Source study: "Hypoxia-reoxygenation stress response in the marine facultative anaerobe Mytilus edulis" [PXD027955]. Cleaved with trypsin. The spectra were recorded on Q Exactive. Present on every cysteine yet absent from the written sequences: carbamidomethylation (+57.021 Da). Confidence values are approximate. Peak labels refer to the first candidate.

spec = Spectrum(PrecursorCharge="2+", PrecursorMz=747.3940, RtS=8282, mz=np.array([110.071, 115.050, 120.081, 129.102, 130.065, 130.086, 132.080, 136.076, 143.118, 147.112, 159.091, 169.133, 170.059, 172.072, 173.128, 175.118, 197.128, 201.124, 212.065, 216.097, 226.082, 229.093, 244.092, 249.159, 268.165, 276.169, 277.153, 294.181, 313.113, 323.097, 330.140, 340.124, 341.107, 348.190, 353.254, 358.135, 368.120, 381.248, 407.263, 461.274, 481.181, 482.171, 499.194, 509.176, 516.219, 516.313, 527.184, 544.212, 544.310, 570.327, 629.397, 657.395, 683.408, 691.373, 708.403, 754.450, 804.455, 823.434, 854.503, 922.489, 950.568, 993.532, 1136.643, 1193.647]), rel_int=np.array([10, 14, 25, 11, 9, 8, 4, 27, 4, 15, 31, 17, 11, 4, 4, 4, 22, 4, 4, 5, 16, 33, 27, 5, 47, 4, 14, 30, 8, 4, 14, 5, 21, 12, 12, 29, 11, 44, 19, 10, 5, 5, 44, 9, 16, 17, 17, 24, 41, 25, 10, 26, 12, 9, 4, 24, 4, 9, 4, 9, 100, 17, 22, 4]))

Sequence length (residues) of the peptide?
It contains 13 residues.

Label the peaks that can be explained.
115.050 -> b2, 120.081 -> immonium F, 129.102 -> y1-H2O, 130.086 -> y1-NH3, 136.076 -> immonium Y, 147.112 -> y1, 159.091 -> immonium W, 169.133 -> int. PV-CO, 172.072 -> int. GN, 197.128 -> int. PV, 212.065 -> b3-NH3, 216.097 -> int. NE-CO, 226.082 -> int. NE-H2O, 229.093 -> b3, 244.092 -> int. NE, 268.165 -> int. PVA, 276.169 -> y2-H2O, 277.153 -> y2-NH3, 294.181 -> y2, 330.140 -> a4, 340.124 -> b4-H2O, 341.107 -> b4-NH3, 348.190 -> int. ALY, 358.135 -> b4, 381.248 -> int. PVAL, 407.263 -> y3, 461.274 -> int. ALYL, 516.219 -> a5, 527.184 -> b5-NH3, 544.212 -> b5, 544.310 -> int. PVALY, 570.327 -> y4, 657.395 -> int. PVALYL, 683.408 -> y5, 754.450 -> y6, 950.568 -> y8, 1136.643 -> y9

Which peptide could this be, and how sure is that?
1. GGNEWPVALYLFK, near certain, 99%

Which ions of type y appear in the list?
y1, y2, y3, y4, y5, y6, y8 and y9.

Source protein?
Uncharacterized protein (MEDL_50208, A0A8S3TVX0), residues 323 to 335.